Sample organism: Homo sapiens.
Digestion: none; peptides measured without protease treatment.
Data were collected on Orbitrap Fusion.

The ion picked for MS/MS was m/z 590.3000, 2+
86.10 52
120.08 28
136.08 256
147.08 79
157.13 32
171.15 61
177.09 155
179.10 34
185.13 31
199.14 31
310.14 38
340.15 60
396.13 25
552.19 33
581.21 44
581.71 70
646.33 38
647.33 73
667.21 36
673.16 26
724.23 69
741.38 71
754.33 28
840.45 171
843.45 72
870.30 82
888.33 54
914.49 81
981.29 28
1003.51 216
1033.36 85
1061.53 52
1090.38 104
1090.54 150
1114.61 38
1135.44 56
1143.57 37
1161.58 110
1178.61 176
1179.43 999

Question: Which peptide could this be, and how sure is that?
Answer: ALLQEGEVYSA
Chance of being right: 0.99

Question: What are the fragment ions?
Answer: Imm-L/I at 86.10; Imm-Y at 136.08; a2+ at 157.13; y2+ at 177.09; b2+ at 185.13; y3+ at 340.15; b7+ at 741.38; y7+ at 754.33; b8+ at 840.45; b9+ at 1003.51; b10+ at 1090.54

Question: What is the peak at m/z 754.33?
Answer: The annotation at m/z 754.33 is y7+, which stands for the last 7 residues (EGEVYSA), charge 1+.

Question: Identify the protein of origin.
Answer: Pre-mRNA-processing-splicing factor 8 (PRPF8, Q6P2Q9), residues 2318 to 2328.